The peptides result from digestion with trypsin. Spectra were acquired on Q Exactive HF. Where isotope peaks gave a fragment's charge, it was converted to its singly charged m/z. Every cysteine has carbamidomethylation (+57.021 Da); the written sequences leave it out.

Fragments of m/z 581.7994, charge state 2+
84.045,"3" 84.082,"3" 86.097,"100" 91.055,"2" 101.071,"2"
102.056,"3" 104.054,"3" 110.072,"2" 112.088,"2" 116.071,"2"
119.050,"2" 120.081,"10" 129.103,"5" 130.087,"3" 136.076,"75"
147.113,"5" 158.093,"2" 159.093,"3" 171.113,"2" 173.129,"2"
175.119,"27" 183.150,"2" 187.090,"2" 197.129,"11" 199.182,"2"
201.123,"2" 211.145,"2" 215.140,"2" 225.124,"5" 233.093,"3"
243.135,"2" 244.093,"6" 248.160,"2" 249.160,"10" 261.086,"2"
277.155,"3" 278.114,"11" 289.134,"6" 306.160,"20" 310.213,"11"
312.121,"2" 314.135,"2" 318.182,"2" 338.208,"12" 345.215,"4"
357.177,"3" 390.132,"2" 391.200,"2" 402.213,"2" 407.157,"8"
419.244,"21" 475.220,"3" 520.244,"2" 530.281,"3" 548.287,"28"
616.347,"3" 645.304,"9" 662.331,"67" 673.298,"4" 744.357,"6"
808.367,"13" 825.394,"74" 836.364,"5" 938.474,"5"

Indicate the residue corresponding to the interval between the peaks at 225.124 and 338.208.
A gap of 113.084 fits leucine or isoleucine (L/I), residue mass 113.084.

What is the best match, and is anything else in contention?
[-17.0265]-QLIYNEIMR (99%)

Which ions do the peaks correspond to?
84.045 (a1), 86.097 (imm. L/I), 101.071 (imm. Q), 102.056 (imm. E), 104.054 (imm. M), 112.088 (imm. R-NH3), 136.076 (imm. Y), 158.093 (y1-NH3), 175.119 (y1), 197.129 (a2), 215.140 (internal EI-CO), 225.124 (b2), 243.135 (internal EI), 244.093 (internal NE), 249.160 (internal IY-CO), 277.155 (internal IY), 278.114 (internal YN), 289.134 (y2-NH3), 306.160 (y2), 310.213 (a3), 338.208 (b3), 357.177 (internal NEI), 391.200 (internal IYN), 407.157 (internal YNE), 419.244 (y3), 520.244 (internal IYNE), 530.281 (y4-H2O), 548.287 (y4), 645.304 (y5-NH3), 662.331 (y5), 744.357 (b6), 808.367 (y6-NH3), 825.394 (y6), 938.474 (y7)

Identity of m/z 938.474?
m/z 938.474 is assigned as y7, that is, the last 7 residues (IYNEIMR), charge 1+.

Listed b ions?
b2, b3 and b6.

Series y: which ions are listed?
y1, y2, y3, y4, y5, y6 and y7.